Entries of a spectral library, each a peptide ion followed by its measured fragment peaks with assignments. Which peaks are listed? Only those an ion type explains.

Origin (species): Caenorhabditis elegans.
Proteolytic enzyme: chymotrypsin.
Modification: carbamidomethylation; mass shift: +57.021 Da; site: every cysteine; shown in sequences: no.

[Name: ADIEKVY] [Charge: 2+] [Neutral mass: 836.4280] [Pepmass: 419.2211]
102.055 / 45 (E immonium)
136.076 / 521 (Y immonium)
159.077 / 999 (a2)
182.081 / 585 (y1)
187.072 / 764 (b2)
272.160 / 38 (a3)
281.150 / 278 (y2)
300.156 / 104 (b3)
326.186 / 58 (y5^2)
392.218 / 38 (y3-NH3)
409.245 / 611 (y3)
411.188 / 39 (b4-H2O)
429.199 / 78 (b4)
520.278 / 216 (y4-H2O)
538.288 / 509 (y4)
633.359 / 29 (y5-H2O)
638.351 / 43 (b6-H2O)
651.373 / 58 (y5)
656.361 / 64 (b6)
766.401 / 47 (y6)
Posterior probability: 99%

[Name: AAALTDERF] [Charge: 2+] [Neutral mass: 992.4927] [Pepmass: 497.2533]
102.055 / 96 (E immonium)
115.087 / 314 (a2)
120.080 / 856 (F immonium)
143.081 / 429 (b2)
166.086 / 999 (y1)
214.119 / 484 (b3)
322.189 / 89 (y2)
451.231 / 624 (y3)
502.227 / 159 (TDER internal)
566.257 / 242 (y4)
667.306 / 682 (y5)
780.391 / 172 (y6)
851.426 / 328 (y7)
Posterior probability: 99%